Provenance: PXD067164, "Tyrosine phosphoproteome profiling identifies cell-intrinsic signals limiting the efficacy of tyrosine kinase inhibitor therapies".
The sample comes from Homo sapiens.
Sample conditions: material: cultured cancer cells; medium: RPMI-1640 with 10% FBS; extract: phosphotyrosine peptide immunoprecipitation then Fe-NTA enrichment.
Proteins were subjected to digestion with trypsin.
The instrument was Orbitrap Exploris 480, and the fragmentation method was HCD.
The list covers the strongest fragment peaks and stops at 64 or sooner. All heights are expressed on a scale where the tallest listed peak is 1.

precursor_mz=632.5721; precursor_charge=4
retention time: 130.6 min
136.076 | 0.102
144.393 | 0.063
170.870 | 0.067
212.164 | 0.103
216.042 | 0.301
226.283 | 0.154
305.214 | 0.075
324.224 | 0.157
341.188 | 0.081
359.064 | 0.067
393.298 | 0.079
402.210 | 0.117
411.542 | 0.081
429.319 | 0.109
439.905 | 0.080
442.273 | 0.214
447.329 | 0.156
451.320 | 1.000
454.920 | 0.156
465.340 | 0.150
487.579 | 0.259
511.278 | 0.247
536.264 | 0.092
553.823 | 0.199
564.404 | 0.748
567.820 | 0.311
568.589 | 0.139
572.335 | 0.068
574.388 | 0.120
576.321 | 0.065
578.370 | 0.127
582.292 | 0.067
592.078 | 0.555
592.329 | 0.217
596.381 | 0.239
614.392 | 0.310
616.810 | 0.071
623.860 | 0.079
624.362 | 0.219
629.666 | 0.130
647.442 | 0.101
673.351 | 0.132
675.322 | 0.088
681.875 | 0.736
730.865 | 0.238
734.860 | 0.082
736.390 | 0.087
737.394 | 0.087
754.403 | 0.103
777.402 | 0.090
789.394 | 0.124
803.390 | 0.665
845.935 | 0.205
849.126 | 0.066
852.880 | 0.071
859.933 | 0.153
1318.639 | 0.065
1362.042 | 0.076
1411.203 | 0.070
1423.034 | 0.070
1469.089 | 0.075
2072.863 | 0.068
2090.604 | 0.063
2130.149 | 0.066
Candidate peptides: {"[TMTpro]-HPS[Phospho]REQLIDY[Phospho]LM[Oxidation]LK[TMTpro]": 0.99}
Modifications: a TMTpro tag on the N-terminus, phosphorylation on S3, phosphorylation on Y10, oxidation on M12 and a TMTpro tag on K14; Molecular formula: C94[13C]14H179N23[15N]4O35P2S; Theoretical neutral mass: 2526.2604 Da; Explained intensity: 53%; Cleavages seen: 7 of 13; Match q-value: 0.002; Protein match: Erbin (ERBIN, Q96RT1); Location: 1284-1297; Precursor neutral mass: 2526.259 Da; Residues the ladder does not order: P2-L7, L11-M12
Peak labels: 451.320 y1; 564.404 y2; 681.875 b9-H3PO4^2+; 803.390 b10-H3PO4^2+; 567.820 b7-H3PO4^2+; 216.042 immonium Y(ph); 487.579 b9^3+; 511.278 b6-H3PO4^2+; 730.865 b9^2+; 624.362 b8-H3PO4^2+; 442.273 b1; 859.933 b11-H3PO4^2+; 568.589 b10^3+; 673.351 b8^2+; 136.076 immonium Y; 647.442 y3-CH4SO; 411.542 b7^3+; 305.214 tag ion; 616.810 b7^2+; 359.064 int(DY[Phospho])